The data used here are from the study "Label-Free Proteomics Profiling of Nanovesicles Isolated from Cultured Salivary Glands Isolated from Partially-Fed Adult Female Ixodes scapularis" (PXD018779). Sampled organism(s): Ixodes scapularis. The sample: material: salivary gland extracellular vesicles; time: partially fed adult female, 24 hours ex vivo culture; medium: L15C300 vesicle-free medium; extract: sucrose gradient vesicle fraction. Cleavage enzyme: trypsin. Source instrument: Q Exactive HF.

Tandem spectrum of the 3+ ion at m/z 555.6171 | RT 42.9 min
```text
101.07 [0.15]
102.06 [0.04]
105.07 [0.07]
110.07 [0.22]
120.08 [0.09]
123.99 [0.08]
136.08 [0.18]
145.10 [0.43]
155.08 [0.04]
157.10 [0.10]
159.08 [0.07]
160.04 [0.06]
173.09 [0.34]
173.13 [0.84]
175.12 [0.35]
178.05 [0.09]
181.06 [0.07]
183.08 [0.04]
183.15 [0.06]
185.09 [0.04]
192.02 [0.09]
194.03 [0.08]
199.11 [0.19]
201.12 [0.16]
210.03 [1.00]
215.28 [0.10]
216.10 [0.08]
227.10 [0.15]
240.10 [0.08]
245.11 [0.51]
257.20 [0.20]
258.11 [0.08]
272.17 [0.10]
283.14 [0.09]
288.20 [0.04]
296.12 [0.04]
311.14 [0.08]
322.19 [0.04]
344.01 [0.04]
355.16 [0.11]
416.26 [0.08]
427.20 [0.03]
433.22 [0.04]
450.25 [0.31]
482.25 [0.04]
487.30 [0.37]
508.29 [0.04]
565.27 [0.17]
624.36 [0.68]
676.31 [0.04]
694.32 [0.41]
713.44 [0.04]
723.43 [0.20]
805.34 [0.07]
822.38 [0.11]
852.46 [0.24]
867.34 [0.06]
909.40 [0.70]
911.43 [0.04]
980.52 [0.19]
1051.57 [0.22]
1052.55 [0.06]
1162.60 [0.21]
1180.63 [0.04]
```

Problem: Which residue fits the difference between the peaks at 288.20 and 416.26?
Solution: That is a gap of 128.06, so it matches glutamine (Q) (residue mass 128.06).

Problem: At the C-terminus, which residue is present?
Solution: Arginine, R.

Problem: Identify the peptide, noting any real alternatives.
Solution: TASPEQAQEVHAQLR (near certain)

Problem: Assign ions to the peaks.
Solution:
101.07 imm Q
102.06 imm E
110.07 imm H
145.10 a2
155.08 b2-H2O
173.09 b2
175.12 y1
288.20 y2
355.16 internal PEQ
416.26 y3
450.25 internal HAQL
482.25 y8-NH3++
487.30 y4
624.36 y5
723.43 y6
852.46 y7
980.52 y8
1051.57 y9
1162.60 y10-NH3

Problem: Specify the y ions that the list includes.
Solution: y1, y2, y3, y4, y5, y6, y7, y8 and y9.